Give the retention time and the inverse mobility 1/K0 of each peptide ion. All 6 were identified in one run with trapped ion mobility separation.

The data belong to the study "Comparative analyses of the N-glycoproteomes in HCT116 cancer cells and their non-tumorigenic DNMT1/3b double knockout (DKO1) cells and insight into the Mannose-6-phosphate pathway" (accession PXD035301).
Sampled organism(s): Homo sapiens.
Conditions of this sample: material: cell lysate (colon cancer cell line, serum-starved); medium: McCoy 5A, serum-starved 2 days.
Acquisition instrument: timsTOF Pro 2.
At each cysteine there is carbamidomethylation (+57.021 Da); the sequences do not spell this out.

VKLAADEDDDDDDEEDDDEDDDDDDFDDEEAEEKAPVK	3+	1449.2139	47.8	1.158
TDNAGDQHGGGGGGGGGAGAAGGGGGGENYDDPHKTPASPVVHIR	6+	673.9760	28.2	0.969
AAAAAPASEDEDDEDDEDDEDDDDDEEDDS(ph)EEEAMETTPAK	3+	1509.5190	49.8	1.145
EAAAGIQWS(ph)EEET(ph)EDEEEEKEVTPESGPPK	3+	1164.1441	61.3	1.039
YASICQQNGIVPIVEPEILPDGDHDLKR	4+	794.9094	73.4	0.948
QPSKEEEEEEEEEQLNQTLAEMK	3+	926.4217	59.3	0.932